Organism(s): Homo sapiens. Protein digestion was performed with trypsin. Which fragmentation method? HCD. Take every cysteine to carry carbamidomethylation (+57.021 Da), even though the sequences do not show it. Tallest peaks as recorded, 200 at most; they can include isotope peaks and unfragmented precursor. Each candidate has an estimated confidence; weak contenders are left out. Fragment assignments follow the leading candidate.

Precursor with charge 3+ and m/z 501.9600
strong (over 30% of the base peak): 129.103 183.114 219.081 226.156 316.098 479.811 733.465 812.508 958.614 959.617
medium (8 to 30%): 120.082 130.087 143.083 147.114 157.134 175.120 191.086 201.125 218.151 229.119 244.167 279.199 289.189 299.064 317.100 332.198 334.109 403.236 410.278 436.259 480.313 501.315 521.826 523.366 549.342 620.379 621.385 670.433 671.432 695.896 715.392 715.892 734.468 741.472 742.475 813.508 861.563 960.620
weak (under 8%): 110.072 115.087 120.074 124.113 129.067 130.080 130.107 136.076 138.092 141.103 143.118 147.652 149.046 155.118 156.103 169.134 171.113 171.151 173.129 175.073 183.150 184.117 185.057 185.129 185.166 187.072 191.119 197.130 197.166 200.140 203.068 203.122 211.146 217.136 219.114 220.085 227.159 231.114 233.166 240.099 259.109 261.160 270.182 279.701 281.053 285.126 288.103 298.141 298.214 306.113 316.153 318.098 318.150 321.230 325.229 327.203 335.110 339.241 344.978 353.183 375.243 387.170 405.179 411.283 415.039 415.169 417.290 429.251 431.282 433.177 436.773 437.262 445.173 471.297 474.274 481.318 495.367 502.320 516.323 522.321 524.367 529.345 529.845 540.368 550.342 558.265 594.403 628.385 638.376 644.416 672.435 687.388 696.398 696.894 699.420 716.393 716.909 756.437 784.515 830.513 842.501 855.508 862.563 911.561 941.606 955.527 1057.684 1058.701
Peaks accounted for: 147.114 y1 +K | 218.151 y2 +A | 289.189 y3 +A | 436.259 y4 +F | 549.342 y5 +L | 620.379 y6 +A | 733.465 y7 +L | 861.563 y8 +K | 431.282 y8++ | 958.614 y9 +P | 479.811 y9++ | 1057.684 y10 +V | 529.345 y10++ | 638.376 y12++ +SM | 695.896 y13++ +D | 229.119 b2 +ID | 316.153 b3 +S | 955.527 b9 | 129.103 y1-H2O | 130.087 y1-NH3 | 200.140 y2-H2O | 471.297 y9-NH3++ | 687.388 y13-NH3++ | 298.141 b3-H2O | 201.125 a2 | 298.214 int LAL | 316.098 int DSM-H2O | 318.150 int SMV | 332.198 int ALF | 334.109 int DSM | 339.241 int PKL | 403.236 int ALFA | 410.278 int PKLA | 433.177 int DSMV | 523.366 int PKLAL | 670.433 int PKLALF | 120.082 immonium F | 130.107 y1-H2O M+1 | 317.100 int DSM-H2O M+1 | 335.110 int DSM M+1 | 411.283 int PKLA M+1 | 437.262 y4 M+1 | 480.313 y9++ M+1 | 524.367 int PKLAL M+1 | 529.845 y10++ M+1 | 550.342 y5 M+1 | 621.385 y6 M+1 | 671.432 int PKLALF M+1 | 672.435 int PKLALF M+2 | 696.398 y13++ M+1 | 696.894 y13++ M+2 | 734.468 y7 M+1 | 862.563 y8 M+1 | 959.617 y9 M+1 | 960.620 y9 M+2
Best match: IDSMVPKLALFAAK
Chance of being right: 99%
PTMs: none
Calculated mass: 1502.8531 Da
Explained intensity: 59%
Precursor neutral mass: 1502.858 Da